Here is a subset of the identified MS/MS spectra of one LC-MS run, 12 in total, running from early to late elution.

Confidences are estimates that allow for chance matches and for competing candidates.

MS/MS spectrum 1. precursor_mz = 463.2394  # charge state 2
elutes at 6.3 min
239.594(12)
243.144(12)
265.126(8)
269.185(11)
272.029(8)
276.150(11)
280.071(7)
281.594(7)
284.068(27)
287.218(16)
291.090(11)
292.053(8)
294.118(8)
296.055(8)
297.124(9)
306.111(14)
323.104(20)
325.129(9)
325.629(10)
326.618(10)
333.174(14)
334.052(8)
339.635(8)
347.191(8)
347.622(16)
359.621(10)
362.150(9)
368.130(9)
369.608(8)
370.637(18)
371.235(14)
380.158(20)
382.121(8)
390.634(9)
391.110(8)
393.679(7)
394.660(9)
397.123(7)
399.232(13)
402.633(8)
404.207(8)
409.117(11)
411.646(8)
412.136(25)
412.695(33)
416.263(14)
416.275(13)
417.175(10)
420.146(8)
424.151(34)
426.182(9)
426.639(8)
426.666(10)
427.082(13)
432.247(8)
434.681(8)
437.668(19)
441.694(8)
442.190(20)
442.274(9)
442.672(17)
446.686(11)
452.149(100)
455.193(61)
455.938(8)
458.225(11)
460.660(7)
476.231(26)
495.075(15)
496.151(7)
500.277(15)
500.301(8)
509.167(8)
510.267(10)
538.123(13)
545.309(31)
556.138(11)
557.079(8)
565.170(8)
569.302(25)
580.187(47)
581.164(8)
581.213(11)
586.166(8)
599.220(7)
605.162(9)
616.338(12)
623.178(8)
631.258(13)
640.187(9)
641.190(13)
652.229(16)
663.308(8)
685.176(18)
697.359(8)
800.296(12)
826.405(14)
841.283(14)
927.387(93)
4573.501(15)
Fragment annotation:
- y3 +ADK, 333.174
- y4 +V, 432.247
- y5 +H, 569.302
- y6 +Q, 697.359
- y7 +E, 826.405
- y5-H2O 2+, 276.150
- b4-H2O, 476.231
Best hit: VEQHVADK, 90%
Source protein: Adenylosuccinate lyase (CCNA_02572, A0A0H3CCG5) | Location: 197-204 | Precursor neutral mass: 924.464 Da | Residues whose order the peaks leave open: A6-K8

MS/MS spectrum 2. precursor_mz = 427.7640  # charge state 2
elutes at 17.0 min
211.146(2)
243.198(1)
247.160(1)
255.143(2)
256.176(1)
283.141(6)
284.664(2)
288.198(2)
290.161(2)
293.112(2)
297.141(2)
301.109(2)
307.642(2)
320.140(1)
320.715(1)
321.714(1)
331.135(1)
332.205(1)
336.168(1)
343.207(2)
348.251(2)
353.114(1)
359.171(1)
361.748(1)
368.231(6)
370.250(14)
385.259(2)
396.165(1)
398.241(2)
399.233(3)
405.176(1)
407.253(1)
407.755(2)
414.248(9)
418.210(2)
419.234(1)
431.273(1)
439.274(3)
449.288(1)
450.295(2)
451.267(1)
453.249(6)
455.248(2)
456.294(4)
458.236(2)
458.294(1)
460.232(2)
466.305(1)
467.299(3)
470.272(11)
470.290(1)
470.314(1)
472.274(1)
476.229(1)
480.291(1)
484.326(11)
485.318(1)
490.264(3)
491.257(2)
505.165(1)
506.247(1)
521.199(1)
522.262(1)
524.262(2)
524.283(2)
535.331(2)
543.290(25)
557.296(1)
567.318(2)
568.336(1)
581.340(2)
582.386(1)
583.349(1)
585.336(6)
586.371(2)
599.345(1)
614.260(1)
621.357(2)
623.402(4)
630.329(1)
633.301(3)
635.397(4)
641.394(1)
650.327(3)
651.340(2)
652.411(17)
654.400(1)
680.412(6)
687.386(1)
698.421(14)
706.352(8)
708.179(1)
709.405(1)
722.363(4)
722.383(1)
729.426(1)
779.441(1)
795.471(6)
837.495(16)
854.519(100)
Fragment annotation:
- y2 +IR, 288.198
- y3 +P, 385.259
- y4 +A, 456.294
- y5 +E, 585.336
- y6 +L, 698.421
- b3 +RLE, 399.233
- b4 +A, 470.272
- b5 +P, 567.318
- b6 +I, 680.412
- y3-NH3, 368.231
- y4-NH3, 439.274
- y5-NH3 2+, 284.664
- b4-NH3, 453.249
- a6, 652.411
- prec, 854.519
Best hit: RLEAPIR, 98%
Source protein: protein-glutamate O-methyltransferase (CCNA_03586, A0A0H3CBZ1) | Location: 97-103 | Precursor neutral mass: 853.513 Da | Residues whose order the peaks leave open: none
Likely interfering peptide: FYEAAPR, 2+, precursor 427.21. Ions: y3 343.207, y4 414.248, y5 543.290, y6 706.352

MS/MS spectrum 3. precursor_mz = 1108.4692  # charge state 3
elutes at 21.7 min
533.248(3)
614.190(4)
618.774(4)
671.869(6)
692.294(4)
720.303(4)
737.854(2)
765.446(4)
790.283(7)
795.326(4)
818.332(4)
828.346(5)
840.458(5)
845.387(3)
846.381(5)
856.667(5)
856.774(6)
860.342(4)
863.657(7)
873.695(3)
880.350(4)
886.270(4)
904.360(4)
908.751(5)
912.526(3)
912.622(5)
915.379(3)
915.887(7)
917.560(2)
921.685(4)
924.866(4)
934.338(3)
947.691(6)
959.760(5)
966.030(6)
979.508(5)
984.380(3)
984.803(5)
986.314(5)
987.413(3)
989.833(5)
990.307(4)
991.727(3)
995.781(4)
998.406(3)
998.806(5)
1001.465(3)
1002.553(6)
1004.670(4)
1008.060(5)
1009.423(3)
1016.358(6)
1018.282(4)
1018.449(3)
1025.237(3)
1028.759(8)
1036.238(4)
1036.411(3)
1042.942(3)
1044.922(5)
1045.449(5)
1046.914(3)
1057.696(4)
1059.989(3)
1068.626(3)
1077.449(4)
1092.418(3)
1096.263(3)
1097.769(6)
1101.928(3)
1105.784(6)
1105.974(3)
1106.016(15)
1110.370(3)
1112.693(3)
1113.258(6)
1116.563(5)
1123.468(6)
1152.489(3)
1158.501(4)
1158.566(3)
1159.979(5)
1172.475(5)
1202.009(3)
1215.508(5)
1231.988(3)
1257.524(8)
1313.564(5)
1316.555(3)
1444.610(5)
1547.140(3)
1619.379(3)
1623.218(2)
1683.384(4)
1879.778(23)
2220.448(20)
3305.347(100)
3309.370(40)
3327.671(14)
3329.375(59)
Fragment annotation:
- y18, 1879.778
- b8, 845.387
- b14, 1444.610
- b18 2+, 915.379
- b20 2+ +GM, 1009.423
- b21 2+ +A, 1044.922
- b22 2+ +N, 1101.928
- b23 2+ +L, 1158.501
- b24 2+ +N, 1215.508
- b26 2+ +TT, 1316.555
- b8-NH3, 828.346
- b21-NH3 2+, 1036.411
- b25-NH3 2+, 1257.524
Best hit: QSSNSGQRPNDASDPAC(cam)GGMANLNTTC(cam)GNEGR, 90%
Source protein: TonB-dependent receptor (CCNA_00138, A0A0H3C625) | Location: 321-352 | Precursor neutral mass: 3322.386 Da | Residues whose order the peaks leave open: Q1-R8, P9-D14, P15-G18, G19-M20, C27-R32

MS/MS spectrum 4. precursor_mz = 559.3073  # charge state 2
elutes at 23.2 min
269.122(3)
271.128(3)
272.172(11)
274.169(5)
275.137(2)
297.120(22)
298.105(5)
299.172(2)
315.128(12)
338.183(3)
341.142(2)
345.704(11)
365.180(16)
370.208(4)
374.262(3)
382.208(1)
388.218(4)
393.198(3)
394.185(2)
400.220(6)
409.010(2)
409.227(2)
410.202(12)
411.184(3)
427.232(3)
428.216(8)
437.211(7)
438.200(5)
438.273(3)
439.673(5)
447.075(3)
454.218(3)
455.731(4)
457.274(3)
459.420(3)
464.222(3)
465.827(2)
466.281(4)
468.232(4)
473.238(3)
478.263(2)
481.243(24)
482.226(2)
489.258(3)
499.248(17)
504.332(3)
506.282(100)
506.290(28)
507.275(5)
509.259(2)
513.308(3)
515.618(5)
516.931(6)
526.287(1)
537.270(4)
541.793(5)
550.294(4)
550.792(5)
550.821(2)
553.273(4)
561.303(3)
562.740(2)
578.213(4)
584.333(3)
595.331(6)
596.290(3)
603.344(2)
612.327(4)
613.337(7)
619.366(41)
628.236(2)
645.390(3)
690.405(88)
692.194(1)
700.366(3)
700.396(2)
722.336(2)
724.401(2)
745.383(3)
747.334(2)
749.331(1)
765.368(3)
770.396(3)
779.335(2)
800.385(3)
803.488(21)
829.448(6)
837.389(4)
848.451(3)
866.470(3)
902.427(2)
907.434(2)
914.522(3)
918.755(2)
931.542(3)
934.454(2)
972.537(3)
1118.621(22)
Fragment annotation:
- y2 +PR, 272.172
- y3 +H, 409.227
- y4 +P, 506.282
- y5 +I, 619.366
- y6 +A, 690.405
- y6 2+, 345.704
- y7 +I, 803.488
- y8 +Q, 931.542
- y8 2+, 466.281
- b3 +EGQ, 315.128
- b4 +I, 428.216
- b5 +A, 499.248
- b6 +I, 612.327
- y4-NH3, 489.258
- y8-NH3, 914.522
- b3-H2O, 297.120
- b3-NH3, 298.105
- b4-H2O, 410.202
- b4-NH3, 411.184
- b5-H2O, 481.243
- b5-NH3, 482.226
- a4, 400.220
- prec-H2O 2+, 550.294
- prec-NH3 2+, 550.792
- internal-GQI, 299.172
- internal-GQIA, 370.208
Best hit: EGQIAIPHPR, 99%
Source protein: Pentapeptide repeat protein (CCNA_02342, A0A0H3CBU5) | Location: 122-131 | Precursor neutral mass: 1116.600 Da | Residues whose order the peaks leave open: E1-G2, P9-R10

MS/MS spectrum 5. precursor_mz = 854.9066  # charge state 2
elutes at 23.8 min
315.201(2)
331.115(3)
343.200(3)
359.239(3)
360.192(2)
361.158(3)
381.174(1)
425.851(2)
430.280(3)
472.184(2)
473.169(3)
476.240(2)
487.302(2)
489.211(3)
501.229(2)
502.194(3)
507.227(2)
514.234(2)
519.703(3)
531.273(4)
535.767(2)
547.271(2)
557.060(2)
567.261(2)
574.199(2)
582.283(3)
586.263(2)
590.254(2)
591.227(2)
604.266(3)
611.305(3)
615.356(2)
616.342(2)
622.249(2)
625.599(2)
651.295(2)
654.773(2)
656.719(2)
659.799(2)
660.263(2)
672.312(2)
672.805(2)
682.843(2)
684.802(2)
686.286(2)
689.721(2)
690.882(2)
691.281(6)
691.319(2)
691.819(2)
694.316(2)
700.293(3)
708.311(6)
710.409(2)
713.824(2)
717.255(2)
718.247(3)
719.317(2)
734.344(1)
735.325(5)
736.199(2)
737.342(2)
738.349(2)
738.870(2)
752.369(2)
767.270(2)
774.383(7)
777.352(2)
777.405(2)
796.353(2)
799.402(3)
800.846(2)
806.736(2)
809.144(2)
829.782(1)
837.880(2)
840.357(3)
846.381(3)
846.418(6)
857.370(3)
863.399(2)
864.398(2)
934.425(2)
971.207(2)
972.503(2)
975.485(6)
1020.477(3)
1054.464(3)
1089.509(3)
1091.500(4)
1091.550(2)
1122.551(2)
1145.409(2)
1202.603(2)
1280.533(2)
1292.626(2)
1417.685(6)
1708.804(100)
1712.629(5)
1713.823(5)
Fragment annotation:
- y3 +IAR, 359.239
- y4 +A, 430.280
- y5 +G, 487.302
- y6 +Q, 615.356
- y8 +AC(cam), 846.418
- y10 +DQ, 1089.509
- y11 +L, 1202.603
- y13 +QS, 1417.685
- b5, 507.227
- b7 +LD, 735.325
- b8 +Q, 863.399
- b9 +A, 934.425
- b5-H2O, 489.211
- prec-NH3 2+, 846.381
- prec, 1708.804
- b8 13C, 864.398
Best hit: YAGQSLDQAC(cam)QGAIAR, 90%
Source protein: Isoaspartyl peptidase (CCNA_00612, A0A0H3C7D4) | Location: 236-251 | Precursor neutral mass: 1707.799 Da | Residues whose order the peaks leave open: Y1-G3, Q4-S5, I14-R16

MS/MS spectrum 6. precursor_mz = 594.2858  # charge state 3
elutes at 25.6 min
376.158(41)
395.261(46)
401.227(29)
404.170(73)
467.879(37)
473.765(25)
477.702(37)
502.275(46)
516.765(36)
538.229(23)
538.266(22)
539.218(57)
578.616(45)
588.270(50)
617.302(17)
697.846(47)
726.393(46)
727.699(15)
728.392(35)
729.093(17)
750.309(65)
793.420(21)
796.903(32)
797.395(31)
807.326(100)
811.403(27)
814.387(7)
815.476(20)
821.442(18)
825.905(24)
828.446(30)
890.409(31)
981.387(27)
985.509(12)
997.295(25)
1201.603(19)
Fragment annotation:
- y4, 538.229
- y6 +PD, 750.309
- y7 +G, 807.326
- y7 2+, 404.170
- y8 2+ +F, 477.702
- y14 2+, 796.903
- b7, 726.393
- prec-H2O 3+, 588.270
Best hit: MGAQKPLTFGPDEM(ox)SR, 90%
Source protein: Phosphomannomutase/phosphoglucomutase (CCNA_02347, A0A0H3CAF5) | Location: 132-147 | Precursor neutral mass: 1779.836 Da | Residues whose order the peaks leave open: M1-G2, A3-L7, P11-D12, E13-R16

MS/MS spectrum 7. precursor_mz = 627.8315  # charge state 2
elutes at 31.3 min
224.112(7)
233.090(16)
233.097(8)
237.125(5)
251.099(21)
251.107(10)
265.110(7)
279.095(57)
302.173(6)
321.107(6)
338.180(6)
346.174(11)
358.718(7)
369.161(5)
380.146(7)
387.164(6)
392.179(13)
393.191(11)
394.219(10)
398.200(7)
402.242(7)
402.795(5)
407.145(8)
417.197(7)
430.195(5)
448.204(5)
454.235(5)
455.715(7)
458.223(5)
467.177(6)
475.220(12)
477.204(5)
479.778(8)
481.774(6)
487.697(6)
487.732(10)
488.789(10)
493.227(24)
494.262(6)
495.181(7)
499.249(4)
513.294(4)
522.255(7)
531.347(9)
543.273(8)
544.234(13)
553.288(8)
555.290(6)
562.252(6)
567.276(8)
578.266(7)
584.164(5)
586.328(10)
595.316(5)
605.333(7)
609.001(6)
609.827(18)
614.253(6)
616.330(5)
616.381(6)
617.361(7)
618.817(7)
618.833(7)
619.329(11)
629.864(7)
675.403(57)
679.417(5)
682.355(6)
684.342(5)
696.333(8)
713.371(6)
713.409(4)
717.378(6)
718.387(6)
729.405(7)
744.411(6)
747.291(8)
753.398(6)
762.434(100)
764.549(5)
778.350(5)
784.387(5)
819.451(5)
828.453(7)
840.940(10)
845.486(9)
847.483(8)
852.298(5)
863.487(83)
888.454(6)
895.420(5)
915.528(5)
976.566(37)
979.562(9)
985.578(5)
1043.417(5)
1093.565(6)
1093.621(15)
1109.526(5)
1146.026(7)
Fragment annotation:
- y5, 531.347
- y7 +GS, 675.403
- y8 +S, 762.434
- y9 +T, 863.487
- y10 +L, 976.566
- y10 2+, 488.789
- b2 +YD, 279.095
- b3 +L, 392.179
- b4 +T, 493.227
- y8-H2O, 744.411
- y9-H2O, 845.486
- y10-H2O 2+, 479.778
- b4-H2O, 475.220
- b5-H2O, 562.252
- a2, 251.099
- prec-H2O 2+, 618.833
- prec-NH3 2+, 619.329
- internal-LTS, 302.173
- internal-DLTS, 417.197
Best hit: YDLTSGSATLVK, 90%
Source protein: Beta-barrel porin type 2 (CCNA_00162, A0A0H3C3X1) | Location: 168-179 | Precursor neutral mass: 1253.648 Da | Residues whose order the peaks leave open: Y1-D2, G6-S7, A8-K12

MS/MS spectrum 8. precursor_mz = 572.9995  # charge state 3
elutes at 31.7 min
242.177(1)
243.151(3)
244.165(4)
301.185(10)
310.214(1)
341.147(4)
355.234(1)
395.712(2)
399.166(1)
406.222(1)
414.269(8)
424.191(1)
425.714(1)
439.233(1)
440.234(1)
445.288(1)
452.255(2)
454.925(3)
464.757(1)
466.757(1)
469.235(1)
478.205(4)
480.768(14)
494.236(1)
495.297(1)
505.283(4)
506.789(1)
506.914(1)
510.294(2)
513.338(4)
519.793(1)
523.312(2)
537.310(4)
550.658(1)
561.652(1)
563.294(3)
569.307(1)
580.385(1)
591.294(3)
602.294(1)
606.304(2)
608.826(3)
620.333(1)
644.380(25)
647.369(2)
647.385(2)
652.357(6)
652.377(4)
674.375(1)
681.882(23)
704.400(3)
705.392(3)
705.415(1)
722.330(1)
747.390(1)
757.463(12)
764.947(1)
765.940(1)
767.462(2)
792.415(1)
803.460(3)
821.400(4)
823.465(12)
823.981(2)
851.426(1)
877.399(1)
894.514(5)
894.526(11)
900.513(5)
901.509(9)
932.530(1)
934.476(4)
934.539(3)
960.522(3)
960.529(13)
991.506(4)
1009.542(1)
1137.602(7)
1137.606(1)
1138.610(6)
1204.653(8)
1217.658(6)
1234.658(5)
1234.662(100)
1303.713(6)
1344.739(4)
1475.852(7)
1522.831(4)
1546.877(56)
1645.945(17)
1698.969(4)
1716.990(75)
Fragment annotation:
- y2 +PK, 244.165
- y3 +G, 301.185
- y4 +I, 414.269
- y5 +V, 513.338
- y6 +M, 644.380
- y7 +I, 757.463
- y8 +H, 894.526
- y9 +D, 1009.542
- y9 2+, 505.283
- y11 +GA, 1137.606
- y11 2+, 569.307
- y12 +P, 1234.662
- y13 2+ +K, 681.882
- y14 +L, 1475.852
- y15 +A, 1546.877
- y16 +V, 1645.945
- b4, 355.234
- b6 +KP, 580.385
- b9 +GAD, 823.465
- b10 +H, 960.529
- b10 2+, 480.768
- b11 2+ +I, 537.310
- b12 +M, 1204.653
- b13 +V, 1303.713
- b13 2+, 652.357
- y12-NH3, 1217.658
- y12-H2O 2+, 608.826
- y13-H2O, 1344.739
- y15-H2O 2+, 764.947
- a10, 932.530
- prec, 1716.990
- internal-PGAD, 341.147
- internal-PGADH, 478.205
Best hit: AVALKPGADHIMVIGPK, 99%
Source protein: Copper(I)-binding protein (CCNA_03617, A0A0H3CFF5) | Location: 95-111 | Precursor neutral mass: 1715.977 Da | Residues whose order the peaks leave open: G7-A8, P16-K17

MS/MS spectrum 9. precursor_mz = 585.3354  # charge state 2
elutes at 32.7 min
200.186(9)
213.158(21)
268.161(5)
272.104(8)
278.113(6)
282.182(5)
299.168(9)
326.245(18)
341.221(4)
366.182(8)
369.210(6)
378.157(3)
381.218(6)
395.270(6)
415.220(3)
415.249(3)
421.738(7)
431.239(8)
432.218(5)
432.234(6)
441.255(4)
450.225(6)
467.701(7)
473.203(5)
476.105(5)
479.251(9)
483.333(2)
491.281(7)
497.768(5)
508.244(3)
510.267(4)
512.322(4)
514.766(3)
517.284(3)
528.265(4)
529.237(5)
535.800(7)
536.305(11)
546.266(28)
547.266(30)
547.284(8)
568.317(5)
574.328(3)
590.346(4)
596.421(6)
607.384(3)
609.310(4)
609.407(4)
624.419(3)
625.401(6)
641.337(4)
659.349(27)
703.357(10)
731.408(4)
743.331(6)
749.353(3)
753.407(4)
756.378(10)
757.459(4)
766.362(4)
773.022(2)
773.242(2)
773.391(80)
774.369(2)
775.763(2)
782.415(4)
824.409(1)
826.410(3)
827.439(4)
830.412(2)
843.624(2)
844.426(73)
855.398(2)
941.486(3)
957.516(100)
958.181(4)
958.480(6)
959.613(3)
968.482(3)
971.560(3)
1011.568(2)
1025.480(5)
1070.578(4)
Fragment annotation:
- y4, 431.239
- y5 +D, 546.266
- y6 +L, 659.349
- y7 +N, 773.391
- y8 +A, 844.426
- y9 +L, 957.516
- y9 2+, 479.251
- y10 +L, 1070.578
- y10 2+, 535.800
- b2 +VL, 213.158
- b3 +L, 326.245
- b6 +ANL, 624.419
- y5-NH3, 529.237
- y6-H2O, 641.337
- y7-NH3, 756.378
- y8-H2O, 826.410
- b6-NH3, 607.384
Best hit: VLLANLDGAQR, 99%
Source protein: Tryptophan halogenase superfamily protein (CCNA_01831, A0A0H3C7I5) | Location: 297-307 | Precursor neutral mass: 1168.656 Da | Residues whose order the peaks leave open: G8-R11

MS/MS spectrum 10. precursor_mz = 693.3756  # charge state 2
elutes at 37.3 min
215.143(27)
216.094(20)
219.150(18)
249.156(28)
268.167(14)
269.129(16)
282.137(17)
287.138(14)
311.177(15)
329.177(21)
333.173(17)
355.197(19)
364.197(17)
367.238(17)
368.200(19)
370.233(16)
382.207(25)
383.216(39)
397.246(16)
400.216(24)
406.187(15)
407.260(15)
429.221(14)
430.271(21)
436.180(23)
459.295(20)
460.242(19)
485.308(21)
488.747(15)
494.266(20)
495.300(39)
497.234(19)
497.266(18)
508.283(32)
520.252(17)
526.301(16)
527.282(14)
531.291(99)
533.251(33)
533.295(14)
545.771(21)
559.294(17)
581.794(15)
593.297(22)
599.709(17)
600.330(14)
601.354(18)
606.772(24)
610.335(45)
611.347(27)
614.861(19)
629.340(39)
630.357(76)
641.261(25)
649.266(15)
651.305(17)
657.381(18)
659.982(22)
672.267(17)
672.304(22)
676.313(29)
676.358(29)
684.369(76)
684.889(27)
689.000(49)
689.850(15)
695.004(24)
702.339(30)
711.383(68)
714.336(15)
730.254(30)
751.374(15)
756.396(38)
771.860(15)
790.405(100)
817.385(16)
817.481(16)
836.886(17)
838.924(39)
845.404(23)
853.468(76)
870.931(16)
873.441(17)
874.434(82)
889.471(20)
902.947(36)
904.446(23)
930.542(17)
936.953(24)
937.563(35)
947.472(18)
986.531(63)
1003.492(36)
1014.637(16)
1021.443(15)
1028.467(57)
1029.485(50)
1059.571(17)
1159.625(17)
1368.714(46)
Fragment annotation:
- y5, 531.291
- y6 +V, 630.357
- y8 +DQ, 873.441
- y9 +L, 986.531
- b3 +LNT, 329.177
- b4 +A, 400.216
- b7 +LDQ, 756.396
- b3-H2O, 311.177
- b4-H2O, 382.207
- b5-H2O, 495.300
- prec-H2O 2+, 684.369
Best hit: LNTALDQVADAVR, 90%
Source protein: Vitamin B12-dependent ribonucleotide reductase (CCNA_01966, A0A0H3C970) | Location: 142-154 | Precursor neutral mass: 1384.737 Da | Residues whose order the peaks leave open: L1-T3, D6-Q7, A9-R13

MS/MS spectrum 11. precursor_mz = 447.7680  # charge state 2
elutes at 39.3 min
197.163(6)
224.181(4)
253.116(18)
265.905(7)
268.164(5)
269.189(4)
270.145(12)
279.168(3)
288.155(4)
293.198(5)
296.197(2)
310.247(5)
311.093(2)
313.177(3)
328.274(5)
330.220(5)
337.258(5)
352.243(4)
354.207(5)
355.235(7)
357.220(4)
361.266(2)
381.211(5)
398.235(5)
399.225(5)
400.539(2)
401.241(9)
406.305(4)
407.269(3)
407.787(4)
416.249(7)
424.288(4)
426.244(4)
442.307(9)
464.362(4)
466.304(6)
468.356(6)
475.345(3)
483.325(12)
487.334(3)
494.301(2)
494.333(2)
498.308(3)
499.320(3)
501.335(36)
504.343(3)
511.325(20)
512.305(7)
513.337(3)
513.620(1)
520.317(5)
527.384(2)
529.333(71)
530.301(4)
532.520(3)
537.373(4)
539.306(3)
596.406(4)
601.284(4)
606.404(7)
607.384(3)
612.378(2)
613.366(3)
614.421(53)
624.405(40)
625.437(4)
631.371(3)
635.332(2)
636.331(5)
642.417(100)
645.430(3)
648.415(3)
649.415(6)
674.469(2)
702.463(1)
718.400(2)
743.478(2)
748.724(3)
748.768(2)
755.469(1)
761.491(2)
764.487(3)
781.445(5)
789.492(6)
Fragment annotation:
- y2 +FS, 253.116
- b4, 416.249
- b5 +I, 529.333
- b6 +L, 642.417
- b7 +F, 789.492
- y6-H2O, 635.332
- b4-H2O, 398.235
- b4-NH3, 399.225
- b5-H2O, 511.325
- b5-NH3, 512.305
- b6-H2O, 624.405
- a5, 501.335
- a6, 614.421
- a7, 761.491
- internal-LSS-H2O, 270.145
- internal-LSS, 288.155
- internal-LSSI, 401.241
Best hit: KLSSILFS, 95%
Source protein: Thioredoxin (CCNA_00109, A0A0H3C5Z7) | Location: 292-299 | Precursor neutral mass: 893.521 Da | Residues whose order the peaks leave open: K1-S4

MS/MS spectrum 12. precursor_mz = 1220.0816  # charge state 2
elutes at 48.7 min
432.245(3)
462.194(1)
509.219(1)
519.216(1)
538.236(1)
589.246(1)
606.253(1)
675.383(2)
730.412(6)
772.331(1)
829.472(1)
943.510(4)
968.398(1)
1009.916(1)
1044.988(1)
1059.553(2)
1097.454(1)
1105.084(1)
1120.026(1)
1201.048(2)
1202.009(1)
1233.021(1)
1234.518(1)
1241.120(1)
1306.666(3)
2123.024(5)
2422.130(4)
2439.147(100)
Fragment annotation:
- y4, 432.245
- y8, 730.412
- y9 +V, 829.472
- y11 +GG, 943.510
- y14 +TFD, 1306.666
- y21, 2123.024
- b12, 1234.518
- b5-H2O, 462.194
- b6-H2O, 519.216
- b7-H2O, 606.253
- b10-H2O, 968.398
- prec, 2439.147
Best hit: ASASYGSFNTFTFDGGVGGALVEGK, 90%
Source protein: TonB-dependent receptor (CCNA_02048, A0A0H3C9P0) | Location: 178-202 | Precursor neutral mass: 2438.149 Da | Residues whose order the peaks leave open: A1-S4, Y5-F11, F13-D14, G18-L21, V22-K25

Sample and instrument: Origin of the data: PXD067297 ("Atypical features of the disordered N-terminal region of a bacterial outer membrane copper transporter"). Biological source: Caulobacter vibrioides NA1000. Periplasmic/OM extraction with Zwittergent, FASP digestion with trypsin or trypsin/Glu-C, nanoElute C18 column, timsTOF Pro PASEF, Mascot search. Conditions of this sample: strain: NA1000; medium: PYE. Digestion of the proteins employed trypsin. Instrument = timsTOF Pro.